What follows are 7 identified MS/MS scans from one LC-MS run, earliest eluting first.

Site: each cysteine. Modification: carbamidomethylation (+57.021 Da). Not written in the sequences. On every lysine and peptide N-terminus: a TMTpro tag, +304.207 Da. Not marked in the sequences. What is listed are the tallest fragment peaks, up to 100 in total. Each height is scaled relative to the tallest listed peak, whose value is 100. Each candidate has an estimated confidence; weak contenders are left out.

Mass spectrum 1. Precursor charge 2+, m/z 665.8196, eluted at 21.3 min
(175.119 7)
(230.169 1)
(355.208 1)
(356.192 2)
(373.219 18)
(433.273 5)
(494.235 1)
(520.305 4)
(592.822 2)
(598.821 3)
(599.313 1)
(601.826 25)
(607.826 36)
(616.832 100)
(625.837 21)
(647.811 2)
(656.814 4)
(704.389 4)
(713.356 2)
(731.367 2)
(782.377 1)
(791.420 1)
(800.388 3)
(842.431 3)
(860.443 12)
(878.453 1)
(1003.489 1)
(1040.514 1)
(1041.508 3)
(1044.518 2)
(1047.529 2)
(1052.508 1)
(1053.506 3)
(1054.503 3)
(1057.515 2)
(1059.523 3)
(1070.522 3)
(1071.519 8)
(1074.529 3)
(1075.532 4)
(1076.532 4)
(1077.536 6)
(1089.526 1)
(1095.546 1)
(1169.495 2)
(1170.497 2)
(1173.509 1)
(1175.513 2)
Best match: QSPSSS(+79.97)PTR
Conf.: 0.98
Calculated mass: 1329.6250 Da
Precursor error: -0.3 ppm
Bonds covered: 6 of 8
Source protein: Choline-phosphate cytidylyltransferase A (PCYT1A, P49585)
Location: 318-326
Labelled peaks:
| m/z | ion |
|---|---|
| 175.12 | y1 |
| 355.21 | y3-H2O |
| 356.19 | y3-NH3 |
| 373.22 | y3 |
| 433.27 | b1 |
| 520.31 | b2 |
| 616.83 | prec-H3PO4^2 |
| 656.81 | prec-H2O^2 |
| 704.39 | b4 |
| 713.36 | y7-H3PO4 |
| 791.42 | b5 |
| 800.39 | y8-H3PO4 |
| 860.44 | b6-H3PO4 |

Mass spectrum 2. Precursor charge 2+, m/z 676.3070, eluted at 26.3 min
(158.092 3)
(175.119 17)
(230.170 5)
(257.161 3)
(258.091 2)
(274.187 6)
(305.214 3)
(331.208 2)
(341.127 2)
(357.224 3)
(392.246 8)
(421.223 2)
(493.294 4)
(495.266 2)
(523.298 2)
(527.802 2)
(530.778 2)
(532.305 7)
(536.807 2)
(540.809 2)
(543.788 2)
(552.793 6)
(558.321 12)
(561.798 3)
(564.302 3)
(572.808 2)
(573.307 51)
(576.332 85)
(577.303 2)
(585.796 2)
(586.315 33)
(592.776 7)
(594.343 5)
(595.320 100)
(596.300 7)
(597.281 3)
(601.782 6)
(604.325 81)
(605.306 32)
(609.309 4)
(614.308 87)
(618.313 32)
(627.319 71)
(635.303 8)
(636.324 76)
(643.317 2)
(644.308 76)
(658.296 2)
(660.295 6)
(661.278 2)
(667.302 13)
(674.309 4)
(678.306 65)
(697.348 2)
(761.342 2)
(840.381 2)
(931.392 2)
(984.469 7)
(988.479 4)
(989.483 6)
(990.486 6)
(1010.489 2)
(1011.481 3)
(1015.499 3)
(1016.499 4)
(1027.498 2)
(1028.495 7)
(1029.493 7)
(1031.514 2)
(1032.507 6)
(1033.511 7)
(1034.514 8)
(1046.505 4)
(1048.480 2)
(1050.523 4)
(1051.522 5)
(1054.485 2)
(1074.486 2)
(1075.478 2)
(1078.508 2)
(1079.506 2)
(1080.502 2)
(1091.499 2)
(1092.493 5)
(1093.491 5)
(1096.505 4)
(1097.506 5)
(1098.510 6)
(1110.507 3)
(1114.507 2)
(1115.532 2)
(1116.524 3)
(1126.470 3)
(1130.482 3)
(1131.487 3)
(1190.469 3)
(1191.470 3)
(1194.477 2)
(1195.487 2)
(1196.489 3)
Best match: STT(+79.97)PCM(+15.99)VR
Conf.: 0.99
Calculated mass: 1350.5998 Da
Precursor error: -0.2 ppm
Bonds covered: 6 of 7
Source protein: Zinc fingers and homeoboxes protein 2 (ZHX2, Q9Y6X8)
Location: 7-14
Labelled peaks:
| m/z | ion |
|---|---|
| 158.09 | y1-NH3 |
| 175.12 | y1 |
| 257.16 | y2-NH3 |
| 274.19 | y2 |
| 305.21 | tag ion |
| 357.22 | y3-CH4SO |
| 392.25 | b1 |
| 421.22 | y3 |
| 493.29 | b2 |
| 576.33 | b3-H3PO4 |
| 614.31 | y5-CH4SO |
| 627.32 | prec-H3PO4^2 |
| 644.31 | prec-CH4SO^2 |
| 661.28 | y5-NH3 |
| 667.30 | prec-H2O^2 |
| 674.31 | b3 |
| 678.31 | y5 |
| 761.34 | y6-H3PO4 |
| 931.39 | b5 |

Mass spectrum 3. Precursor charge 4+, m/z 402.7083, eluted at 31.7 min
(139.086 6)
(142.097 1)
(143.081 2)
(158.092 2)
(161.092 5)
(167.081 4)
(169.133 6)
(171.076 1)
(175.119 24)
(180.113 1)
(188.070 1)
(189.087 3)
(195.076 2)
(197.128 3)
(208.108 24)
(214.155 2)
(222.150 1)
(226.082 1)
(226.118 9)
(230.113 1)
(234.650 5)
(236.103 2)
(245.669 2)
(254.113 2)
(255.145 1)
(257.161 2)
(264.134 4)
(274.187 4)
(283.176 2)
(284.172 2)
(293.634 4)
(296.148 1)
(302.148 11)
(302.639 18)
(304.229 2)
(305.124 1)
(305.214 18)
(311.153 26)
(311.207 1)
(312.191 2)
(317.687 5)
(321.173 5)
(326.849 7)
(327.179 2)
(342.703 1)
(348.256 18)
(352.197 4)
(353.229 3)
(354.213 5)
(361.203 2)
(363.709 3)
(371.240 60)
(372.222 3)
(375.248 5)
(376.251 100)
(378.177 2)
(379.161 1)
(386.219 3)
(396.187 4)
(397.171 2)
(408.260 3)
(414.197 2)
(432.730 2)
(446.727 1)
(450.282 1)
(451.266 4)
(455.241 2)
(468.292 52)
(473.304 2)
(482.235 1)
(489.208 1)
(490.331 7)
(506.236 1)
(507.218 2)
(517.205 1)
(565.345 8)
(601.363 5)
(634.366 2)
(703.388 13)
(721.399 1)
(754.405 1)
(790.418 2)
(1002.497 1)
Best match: APQTSSS(+79.97)PPPVR
Conf.: 0.90
Calculated mass: 1606.8041 Da
Precursor error: +0.0 ppm
Bonds covered: 8 of 11
Source protein: Serine/arginine repetitive matrix protein 1 (SRRM1, Q8IYB3)
Location: 690-701
Labelled peaks:
| m/z | ion |
|---|---|
| 158.09 | y1-NH3 |
| 161.09 | int TS-CO |
| 169.13 | int PV-CO |
| 171.08 | int TS-H2O |
| 175.12 | y1 |
| 189.09 | int TS |
| 197.13 | int PV |
| 226.12 | int PQ |
| 230.11 | int QT |
| 234.65 | y4^2 |
| 257.16 | y2-NH3 |
| 274.19 | y2 |
| 283.18 | y5^2 |
| 305.21 | tag ion |
| 317.69 | y6-H3PO4^2 |
| 348.26 | a1 |
| 353.23 | y3-H2O |
| 354.21 | y3-NH3 |
| 361.20 | y7-H3PO4^2 |
| 371.24 | y3 |
| 376.25 | b1 |
| 414.20 | int PQTS |
| 450.28 | y4-H2O |
| 451.27 | y4-NH3 |
| 455.24 | y9-H3PO4^2 |
| 468.29 | y4 |
| 473.30 | b2 |
| 565.35 | y5 |
| 601.36 | b3 |
| 634.37 | y6-H3PO4 |
| 721.40 | y7-H3PO4 |

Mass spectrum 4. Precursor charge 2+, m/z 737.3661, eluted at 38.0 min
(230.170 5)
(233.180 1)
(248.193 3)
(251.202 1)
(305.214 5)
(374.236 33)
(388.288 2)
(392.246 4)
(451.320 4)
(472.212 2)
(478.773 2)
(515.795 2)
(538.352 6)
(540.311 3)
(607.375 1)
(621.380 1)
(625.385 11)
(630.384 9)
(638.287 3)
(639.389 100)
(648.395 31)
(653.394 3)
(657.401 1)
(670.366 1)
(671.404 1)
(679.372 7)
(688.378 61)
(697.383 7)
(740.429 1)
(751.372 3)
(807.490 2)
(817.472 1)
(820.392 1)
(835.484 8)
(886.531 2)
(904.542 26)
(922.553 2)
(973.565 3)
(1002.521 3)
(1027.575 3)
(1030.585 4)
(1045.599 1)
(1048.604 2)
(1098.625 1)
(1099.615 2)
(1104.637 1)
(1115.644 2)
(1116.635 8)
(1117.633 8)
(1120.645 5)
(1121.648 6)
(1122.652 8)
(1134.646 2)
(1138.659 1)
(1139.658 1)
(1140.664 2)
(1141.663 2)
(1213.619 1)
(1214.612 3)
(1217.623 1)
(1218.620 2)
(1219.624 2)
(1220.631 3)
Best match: S(+79.97)PS(+79.97)LSSK
Conf.: 0.90
Runners-up: S(+79.97)PSLS(+79.97)SK 0.10
The fragments leave the site open.
Calculated mass: 1472.7174 Da
Precursor error: +0.2 ppm
Bonds covered: 4 of 6
Labelled peaks under the best match:
| m/z | ion |
|---|---|
| 305.21 | tag ion |
| 451.32 | y1 |
| 472.21 | b1 |
| 538.35 | y2 |
| 607.38 | y3-H2O |
| 625.39 | y3 |
| 638.29 | b3-H3PO4 |
| 688.38 | prec-H3PO4^2 |
| 751.37 | b4-H3PO4 |
| 807.49 | y5-H3PO4 |
| 904.54 | y6-H3PO4 |
| 1002.52 | y6 |

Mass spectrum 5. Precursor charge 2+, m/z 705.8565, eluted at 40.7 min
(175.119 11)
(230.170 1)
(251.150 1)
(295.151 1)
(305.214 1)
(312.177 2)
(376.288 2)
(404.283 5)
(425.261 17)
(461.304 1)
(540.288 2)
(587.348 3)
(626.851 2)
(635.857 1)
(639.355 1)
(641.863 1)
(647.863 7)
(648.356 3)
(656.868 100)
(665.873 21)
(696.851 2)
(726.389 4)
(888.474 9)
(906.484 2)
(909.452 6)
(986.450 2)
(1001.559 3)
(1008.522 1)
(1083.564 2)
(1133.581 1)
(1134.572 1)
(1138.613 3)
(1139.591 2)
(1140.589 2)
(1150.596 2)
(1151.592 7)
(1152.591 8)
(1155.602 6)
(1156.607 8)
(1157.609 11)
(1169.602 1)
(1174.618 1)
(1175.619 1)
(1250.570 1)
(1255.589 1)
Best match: VGGS(+79.97)SVDLHR
Conf.: 0.98
Calculated mass: 1409.6989 Da
Precursor error: -0.3 ppm
Bonds covered: 8 of 9
Source protein: Catenin delta-1 (CTNND1, O60716)
Location: 265-274
Labelled peaks:
| m/z | ion |
|---|---|
| 175.12 | y1 |
| 251.15 | int LH |
| 295.15 | y2-NH3 |
| 305.21 | tag ion |
| 312.18 | y2 |
| 376.29 | a1 |
| 404.28 | b1 |
| 425.26 | y3 |
| 461.30 | b2 |
| 540.29 | y4 |
| 587.35 | b4-H3PO4 |
| 639.36 | y5 |
| 656.87 | prec-H3PO4^2 |
| 696.85 | prec-H2O^2 |
| 726.39 | y6 |
| 888.47 | b7-H3PO4 |
| 909.45 | y9-H3PO4 |
| 986.45 | b7 |
| 1001.56 | b8-H3PO4 |
| 1138.61 | b9-H3PO4 |

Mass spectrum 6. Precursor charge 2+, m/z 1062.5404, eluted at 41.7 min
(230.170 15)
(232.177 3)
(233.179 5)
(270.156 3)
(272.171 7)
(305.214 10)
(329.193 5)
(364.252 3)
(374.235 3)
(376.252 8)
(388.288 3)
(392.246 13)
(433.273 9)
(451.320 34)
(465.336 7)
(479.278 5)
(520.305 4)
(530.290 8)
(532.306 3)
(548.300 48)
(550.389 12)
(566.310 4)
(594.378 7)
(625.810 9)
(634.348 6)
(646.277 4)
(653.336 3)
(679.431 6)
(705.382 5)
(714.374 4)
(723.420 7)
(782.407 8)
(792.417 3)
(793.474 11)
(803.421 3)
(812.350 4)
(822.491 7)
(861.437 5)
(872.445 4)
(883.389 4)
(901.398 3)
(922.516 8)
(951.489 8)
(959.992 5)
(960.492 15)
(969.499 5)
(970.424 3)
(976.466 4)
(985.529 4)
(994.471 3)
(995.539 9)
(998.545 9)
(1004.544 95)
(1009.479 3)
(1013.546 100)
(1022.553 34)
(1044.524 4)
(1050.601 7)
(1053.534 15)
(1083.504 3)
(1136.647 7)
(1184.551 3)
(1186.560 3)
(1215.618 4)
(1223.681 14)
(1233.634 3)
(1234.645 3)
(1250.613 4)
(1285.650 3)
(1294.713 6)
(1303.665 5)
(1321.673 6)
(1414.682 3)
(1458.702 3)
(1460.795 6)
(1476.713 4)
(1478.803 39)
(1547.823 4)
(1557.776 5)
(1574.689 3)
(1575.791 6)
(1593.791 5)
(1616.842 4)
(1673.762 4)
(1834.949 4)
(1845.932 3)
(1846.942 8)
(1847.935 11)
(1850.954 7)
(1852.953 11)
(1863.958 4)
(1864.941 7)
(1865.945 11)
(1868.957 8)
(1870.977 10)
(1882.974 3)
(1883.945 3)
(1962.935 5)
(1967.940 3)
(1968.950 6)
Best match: SSS(+79.97)PSASLTENEVK
Conf.: 0.99
Calculated mass: 2123.0644 Da
Precursor error: +0.9 ppm
Bonds covered: 11 of 13
Source protein: Isoform 5 of Histone-lysine N-methyltransferase NSD2 (NSD2, O96028-5)
Location: 616-629
Labelled peaks:
| m/z | ion |
|---|---|
| 305.21 | tag ion |
| 364.25 | a1 |
| 392.25 | b1 |
| 451.32 | y1 |
| 479.28 | b2 |
| 548.30 | b3-H3PO4 |
| 550.39 | y2 |
| 646.28 | b3 |
| 679.43 | y3 |
| 793.47 | y4 |
| 803.42 | b6-H3PO4 |
| 812.35 | b5-H2O |
| 883.39 | b6-H2O |
| 901.40 | b6 |
| 922.52 | y5 |
| 970.42 | b7-H2O |
| 1013.55 | prec-H3PO4^2 |
| 1053.53 | prec-H2O^2 |
| 1083.50 | b8-H2O |
| 1136.65 | y7 |
| 1184.55 | b9-H2O |
| 1223.68 | y8 |
| 1233.63 | b10-H3PO4 |
| 1234.65 | b10-H3PO4+i |
| 1294.71 | y9 |
| 1460.80 | y11-H2O |
| 1476.71 | b12-H3PO4 |
| 1478.80 | y11 |
| 1547.82 | y12-H3PO4 |
| 1574.69 | b12 |
| 1575.79 | b13-H3PO4 |
| 1673.76 | b13 |

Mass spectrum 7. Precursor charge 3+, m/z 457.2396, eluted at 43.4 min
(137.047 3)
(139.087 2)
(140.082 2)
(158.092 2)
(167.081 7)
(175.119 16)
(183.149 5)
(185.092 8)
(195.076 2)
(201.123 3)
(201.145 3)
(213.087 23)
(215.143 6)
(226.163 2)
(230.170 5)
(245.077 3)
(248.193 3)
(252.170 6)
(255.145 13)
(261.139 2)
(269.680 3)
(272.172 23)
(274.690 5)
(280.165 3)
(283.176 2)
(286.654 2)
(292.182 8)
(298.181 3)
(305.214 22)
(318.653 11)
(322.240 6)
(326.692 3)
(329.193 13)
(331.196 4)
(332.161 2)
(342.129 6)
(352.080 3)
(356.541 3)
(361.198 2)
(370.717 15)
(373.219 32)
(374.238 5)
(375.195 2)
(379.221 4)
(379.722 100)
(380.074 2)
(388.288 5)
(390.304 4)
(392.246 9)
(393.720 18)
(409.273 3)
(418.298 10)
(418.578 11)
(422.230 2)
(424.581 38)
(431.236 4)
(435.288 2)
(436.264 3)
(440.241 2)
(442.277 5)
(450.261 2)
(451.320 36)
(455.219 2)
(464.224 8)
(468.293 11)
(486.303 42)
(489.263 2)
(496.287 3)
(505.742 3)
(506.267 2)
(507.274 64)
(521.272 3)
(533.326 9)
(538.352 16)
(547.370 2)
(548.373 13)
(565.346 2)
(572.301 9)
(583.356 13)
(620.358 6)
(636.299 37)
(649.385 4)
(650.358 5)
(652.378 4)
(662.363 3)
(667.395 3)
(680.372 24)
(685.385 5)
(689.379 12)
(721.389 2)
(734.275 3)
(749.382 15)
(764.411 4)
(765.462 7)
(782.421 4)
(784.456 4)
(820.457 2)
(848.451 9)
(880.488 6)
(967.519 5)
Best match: SDIS(+79.97)PLTPR
Conf.: 0.99
Calculated mass: 1368.6975 Da
Precursor error: -0.4 ppm
Bonds covered: 8 of 8
Source protein: Microtubule-associated protein 1B (MAP1B, P46821)
Location: 1782-1790
Labelled peaks:
| m/z | ion |
|---|---|
| 158.09 | y1-NH3 |
| 175.12 | y1 |
| 255.15 | y2-NH3 |
| 272.17 | y2 |
| 283.18 | y5-H2O^2 |
| 292.18 | y5^2 |
| 305.21 | tag ion |
| 326.69 | y6-H3PO4^2 |
| 373.22 | y3 |
| 392.25 | b1 |
| 424.58 | prec-H3PO4^3 |
| 468.29 | y4-H2O |
| 486.30 | y4 |
| 489.26 | b2-H2O |
| 507.27 | b2 |
| 565.35 | y5-H2O |
| 583.36 | y5 |
| 620.36 | b3 |
| 652.38 | y6-H3PO4 |
| 689.38 | b4-H3PO4 |
| 765.46 | y7-H3PO4 |
| 880.49 | y8-H3PO4 |

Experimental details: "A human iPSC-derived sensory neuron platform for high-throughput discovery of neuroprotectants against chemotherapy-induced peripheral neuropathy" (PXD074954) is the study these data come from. Source organism: Homo sapiens. The study builds a human iPSC-derived sensory neuron model of paclitaxel-induced axon degeneration and screens kinase inhibitors for neuroprotection, identifying STE20 kinases (MAP4K4, MINK1, TNIK) as targets. This dataset holds the 24 high-pH reversed-phase fractions of one TMTpro 18plex phosphoproteome multiplex, in which the compared conditions are mixed within each run. Sample conditions: run type: fraction series; extract: Fe-NTA phosphopeptide enrichment; fraction: 11. Proteolysis was carried out with trypsin. The instrument in this experiment was Orbitrap Ascend; ions were fragmented by HCD.